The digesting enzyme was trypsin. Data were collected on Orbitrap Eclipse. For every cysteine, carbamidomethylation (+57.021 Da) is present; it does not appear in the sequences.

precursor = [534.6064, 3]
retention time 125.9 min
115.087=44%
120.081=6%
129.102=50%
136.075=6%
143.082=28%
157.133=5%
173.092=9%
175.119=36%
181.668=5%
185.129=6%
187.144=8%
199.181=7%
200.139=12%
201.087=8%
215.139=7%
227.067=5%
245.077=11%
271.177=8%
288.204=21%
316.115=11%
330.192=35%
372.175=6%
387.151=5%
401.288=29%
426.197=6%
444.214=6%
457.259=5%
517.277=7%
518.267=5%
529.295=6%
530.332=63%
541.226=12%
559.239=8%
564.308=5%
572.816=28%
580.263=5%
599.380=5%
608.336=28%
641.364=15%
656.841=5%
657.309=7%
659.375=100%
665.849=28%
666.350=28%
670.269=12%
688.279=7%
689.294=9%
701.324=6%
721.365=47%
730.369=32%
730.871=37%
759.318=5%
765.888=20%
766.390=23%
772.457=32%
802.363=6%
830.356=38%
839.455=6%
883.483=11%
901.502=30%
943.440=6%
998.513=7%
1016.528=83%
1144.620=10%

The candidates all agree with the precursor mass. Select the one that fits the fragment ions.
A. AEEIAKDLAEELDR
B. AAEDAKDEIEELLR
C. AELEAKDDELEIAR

Choice B (AAEDAKDEIEELLR). Matches among the b and y ions: 4 for A, 19 for B and 3 for C.

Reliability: 0.99
Fragment matches:
| m/z | ion |
|---|---|
| 115.087 | a2 |
| 143.082 | b2 |
| 173.092 | internal AE-CO |
| 175.119 | y1 |
| 200.139 | internal AK |
| 201.087 | internal AE |
| 227.067 | internal ED-H2O |
| 245.077 | internal ED |
| 271.177 | y2-NH3 |
| 288.204 | y2 |
| 316.115 | internal AED |
| 330.192 | y5 2+ |
| 372.175 | internal EIE |
| 387.151 | b4 |
| 401.288 | y3 |
| 444.214 | internal EDAK |
| 530.332 | y4 |
| 564.308 | y9-NH3 2+ |
| 572.816 | y9 2+ |
| 608.336 | y10 2+ |
| 641.364 | y5-H2O |
| 656.841 | y11-H2O 2+ |
| 659.375 | y5 |
| 665.849 | y11 2+ |
| 666.350 | y11 2+ M+1 |
| 721.365 | y12-H2O 2+ |
| 730.369 | y12 2+ |
| 730.871 | y12 2+ M+1 |
| 765.888 | y13 2+ |
| 766.390 | y13 2+ M+1 |
| 772.457 | y6 |
| 802.363 | a8 |
| 830.356 | b8 |
| 883.483 | y7-H2O |
| 901.502 | y7 |
| 943.440 | b9 |
| 998.513 | y8-H2O |
| 1016.528 | y8 |
| 1144.620 | y9 |